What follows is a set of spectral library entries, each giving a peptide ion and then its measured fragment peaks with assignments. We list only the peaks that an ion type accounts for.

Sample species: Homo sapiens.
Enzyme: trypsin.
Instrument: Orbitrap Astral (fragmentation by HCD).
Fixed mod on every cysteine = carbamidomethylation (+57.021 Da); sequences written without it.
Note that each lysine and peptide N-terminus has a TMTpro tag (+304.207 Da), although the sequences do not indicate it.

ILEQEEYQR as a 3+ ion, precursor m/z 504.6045
136.075	193	imm Y
158.093	43	y_1-NH3
175.118	239	y_1
240.097	91	EQ-H2O internal
243.134	34	LE internal
258.107	54	EQ internal
286.152	64	y_2-NH3
292.128	56	YQ internal
303.176	96	y_2
305.213	172	cleaved tag
390.304	225	a_1
417.688	99	y_6-H2O++
418.298	999	b_1
449.214	46	y_3-NH3
466.238	274	y_3
531.380	589	b_2
577.269	50	y_4-H2O
595.281	346	y_4
632.426	40	a_3
660.421	256	b_3
706.314	82	y_5-H2O
724.324	377	y_5
788.479	109	b_4
834.368	51	y_6-H2O
835.356	170	y_6-NH3
852.380	113	y_6
P(correct): 0.99

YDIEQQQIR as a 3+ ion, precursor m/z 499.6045
136.075	169	imm Y
175.118	405	y_1
257.123	80	QQ internal
288.202	76	y_2
305.214	126	cleaved tag
416.260	74	y_3
468.275	78	b_1
527.292	75	y_4-NH3
544.320	272	y_4
583.304	999	b_2
655.352	145	y_5-NH3
672.379	430	y_5
696.391	247	b_3
801.419	237	y_6
825.432	205	b_4
P(correct): 0.99

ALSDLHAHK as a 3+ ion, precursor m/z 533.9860
110.071	999	imm H
294.692	102	y_2++
451.324	149	y_1
455.288	102	y_5++
504.283	131	y_6-NH3++
506.795	101	b_7++
588.374	248	y_2
691.391	289	b_4
796.470	220	y_4
804.477	217	b_5
P(correct): 0.95